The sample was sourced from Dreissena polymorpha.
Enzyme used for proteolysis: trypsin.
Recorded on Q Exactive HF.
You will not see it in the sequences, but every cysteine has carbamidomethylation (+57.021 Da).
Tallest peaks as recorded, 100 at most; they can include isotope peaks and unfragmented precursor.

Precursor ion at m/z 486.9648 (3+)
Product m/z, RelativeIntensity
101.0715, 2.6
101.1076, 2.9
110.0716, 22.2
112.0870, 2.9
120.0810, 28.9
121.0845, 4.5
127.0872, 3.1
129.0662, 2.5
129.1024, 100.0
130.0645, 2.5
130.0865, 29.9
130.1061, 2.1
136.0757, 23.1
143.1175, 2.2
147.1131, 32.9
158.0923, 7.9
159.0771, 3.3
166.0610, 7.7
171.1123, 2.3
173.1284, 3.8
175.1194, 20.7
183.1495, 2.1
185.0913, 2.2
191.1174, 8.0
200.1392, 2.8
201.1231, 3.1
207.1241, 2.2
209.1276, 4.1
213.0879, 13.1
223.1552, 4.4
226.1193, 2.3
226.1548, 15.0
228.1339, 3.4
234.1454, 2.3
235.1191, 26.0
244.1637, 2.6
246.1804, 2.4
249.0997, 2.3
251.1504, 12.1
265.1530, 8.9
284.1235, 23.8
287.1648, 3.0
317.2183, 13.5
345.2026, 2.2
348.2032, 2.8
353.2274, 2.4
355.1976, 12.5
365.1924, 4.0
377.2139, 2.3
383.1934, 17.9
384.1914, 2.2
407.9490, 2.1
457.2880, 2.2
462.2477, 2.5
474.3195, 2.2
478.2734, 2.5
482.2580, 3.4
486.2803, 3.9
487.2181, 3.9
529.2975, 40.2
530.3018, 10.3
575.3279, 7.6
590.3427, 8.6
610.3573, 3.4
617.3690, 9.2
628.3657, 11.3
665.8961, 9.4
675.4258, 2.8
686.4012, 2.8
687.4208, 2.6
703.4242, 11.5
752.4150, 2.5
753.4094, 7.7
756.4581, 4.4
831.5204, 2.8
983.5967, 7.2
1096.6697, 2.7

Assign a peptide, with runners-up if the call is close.
KPHLNIKVPDAVK
Probability correct: 99%

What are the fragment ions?
a1 101.1076, H immonium 110.0716, y1-H2O 129.1024, y1-NH3 130.0865, y1-H2O 13C 130.1061, y1 147.1131, b2-NH3 209.1276, b2 226.1548, y2 246.1804, y5^2 265.1530, PDA internal 284.1235, y3 317.2183, b3-H2O 345.2026, PHL internal 348.2032, HLN internal 365.1924, VPDA internal 383.1934, b8-NH3^2 457.2880, PHLN internal 462.2477, HLNI internal 478.2734, y5 529.2975, y5 13C 530.3018, PHLNI internal 575.3279, b5 590.3427, y6-H2O 610.3573, y11^2 617.3690, y6 628.3657, y12^2 665.8961, a6 675.4258, b6-NH3 686.4012, b6 703.4242, y7 756.4581, b7 831.5204, y9 983.5967, y10 1096.6697

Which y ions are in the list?
y1, y2, y3, y5, y6, y7, y9, y10, y11 and y12.

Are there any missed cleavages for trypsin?
1, after K7.